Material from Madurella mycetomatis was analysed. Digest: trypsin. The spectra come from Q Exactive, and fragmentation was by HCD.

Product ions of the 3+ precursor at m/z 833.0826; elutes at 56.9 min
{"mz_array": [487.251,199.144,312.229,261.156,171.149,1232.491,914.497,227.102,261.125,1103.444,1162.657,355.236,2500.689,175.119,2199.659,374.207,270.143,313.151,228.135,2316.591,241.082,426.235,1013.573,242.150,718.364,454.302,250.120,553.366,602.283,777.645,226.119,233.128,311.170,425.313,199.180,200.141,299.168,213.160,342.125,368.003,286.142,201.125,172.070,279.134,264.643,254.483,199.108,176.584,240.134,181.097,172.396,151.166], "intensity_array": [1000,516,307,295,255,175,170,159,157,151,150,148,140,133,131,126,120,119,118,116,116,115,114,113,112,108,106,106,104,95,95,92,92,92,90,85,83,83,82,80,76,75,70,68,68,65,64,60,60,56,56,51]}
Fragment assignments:
y2 261.156
y4 487.251
y5 602.283
y9 1103.444
y10 1232.491
b2 199.144
b3 312.229
b4 425.313
b5 553.366
a2 171.149
internal-PT-18 181.097
internal-PT 199.108
internal-QV-28 200.141
internal-VT 201.125
internal-VL 213.160
internal-PE 227.102
internal-QV 228.135
internal-IQ 242.150
internal-TSP 286.142
internal-PTN 313.151
internal-LIQ 355.236
internal-PTNI 426.235
internal-VLIQ 454.302
Interpretation: VVLIQVTSPTNIEEENEDPENK
Confidence: strong
Could also be: none found
Modifications: none; Molecular formula: C106H173N27O42; Explained intensity: 60%; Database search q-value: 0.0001; From protein: Trehalose-phosphatase (MMYC01_201933, A0A175WCT4); Residues: 502-523; Taxon: Madurella mycetomatis